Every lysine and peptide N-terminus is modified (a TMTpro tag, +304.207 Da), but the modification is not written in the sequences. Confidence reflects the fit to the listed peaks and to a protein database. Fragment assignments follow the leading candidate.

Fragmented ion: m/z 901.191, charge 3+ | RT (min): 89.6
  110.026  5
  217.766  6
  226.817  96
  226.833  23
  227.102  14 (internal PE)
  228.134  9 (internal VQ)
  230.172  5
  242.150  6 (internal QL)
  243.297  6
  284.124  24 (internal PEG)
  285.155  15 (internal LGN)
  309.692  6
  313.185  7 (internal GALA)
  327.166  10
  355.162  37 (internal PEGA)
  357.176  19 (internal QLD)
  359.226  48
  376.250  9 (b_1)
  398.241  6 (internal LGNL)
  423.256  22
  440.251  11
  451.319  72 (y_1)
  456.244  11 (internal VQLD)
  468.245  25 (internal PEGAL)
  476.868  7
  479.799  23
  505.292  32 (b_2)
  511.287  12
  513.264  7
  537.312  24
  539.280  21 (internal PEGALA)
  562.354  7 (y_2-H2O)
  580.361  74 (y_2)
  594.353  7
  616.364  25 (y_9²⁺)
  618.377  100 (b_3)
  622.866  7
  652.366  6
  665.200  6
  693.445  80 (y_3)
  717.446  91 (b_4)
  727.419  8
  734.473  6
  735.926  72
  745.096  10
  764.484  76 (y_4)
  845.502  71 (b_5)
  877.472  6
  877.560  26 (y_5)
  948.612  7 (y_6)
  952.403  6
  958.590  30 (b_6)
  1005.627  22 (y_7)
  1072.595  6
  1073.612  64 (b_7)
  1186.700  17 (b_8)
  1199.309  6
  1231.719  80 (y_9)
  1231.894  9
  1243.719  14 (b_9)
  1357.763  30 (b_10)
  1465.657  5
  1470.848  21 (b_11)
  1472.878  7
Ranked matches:
  AEIVQLDLGNLPEGALALEK	confident
Mods: only the fixed ones; Share of listed intensity explained: 71%; Bonds covered: 18 of 19; Observed mass: 2700.551 Da

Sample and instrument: The peptides come from proteins digested with trypsin. Tandem mass spectra were obtained on Orbitrap Fusion Lumos.